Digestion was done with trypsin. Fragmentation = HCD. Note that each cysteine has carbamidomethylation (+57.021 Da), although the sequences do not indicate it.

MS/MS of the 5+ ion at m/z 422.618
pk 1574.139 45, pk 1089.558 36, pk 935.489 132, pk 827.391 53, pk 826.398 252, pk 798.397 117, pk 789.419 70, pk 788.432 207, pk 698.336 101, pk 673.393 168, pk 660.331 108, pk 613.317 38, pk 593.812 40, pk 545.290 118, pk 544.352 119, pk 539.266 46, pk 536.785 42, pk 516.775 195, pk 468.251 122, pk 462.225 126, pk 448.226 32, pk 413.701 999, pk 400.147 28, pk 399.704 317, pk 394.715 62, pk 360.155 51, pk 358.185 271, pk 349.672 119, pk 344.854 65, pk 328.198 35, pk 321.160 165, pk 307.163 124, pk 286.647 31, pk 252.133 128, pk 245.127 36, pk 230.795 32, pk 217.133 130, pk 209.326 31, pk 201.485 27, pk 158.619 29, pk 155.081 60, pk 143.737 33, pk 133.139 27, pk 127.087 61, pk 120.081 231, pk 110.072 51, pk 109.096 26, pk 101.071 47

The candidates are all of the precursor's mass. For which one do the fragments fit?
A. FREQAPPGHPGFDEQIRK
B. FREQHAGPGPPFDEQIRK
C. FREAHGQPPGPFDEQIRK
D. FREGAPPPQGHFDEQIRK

C = FREAHGQPPGPFDEQIRK.

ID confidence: 0.99
Assignments:
101.071  immonium Q
110.072  immonium H
120.081  immonium F
127.087  int. PG-28
155.081  int. PG
217.133  int. PF-28
245.127  int. PF
252.133  int. PPG
321.160  b5^2+
328.198  y5-18^2+
344.854  y8^3+
349.672  b6^2+
360.155  int. PFD
394.715  y6^2+
413.701  b7^2+
462.225  b8^2+
468.251  y7^2+
516.775  y8^2+
536.785  y9-17^2+
539.266  b10^2+
544.352  y4
545.290  y9^2+
593.812  y10^2+
673.393  y5
698.336  b6
788.432  y6
798.397  a7
826.398  b7
935.489  y7
1089.558  y9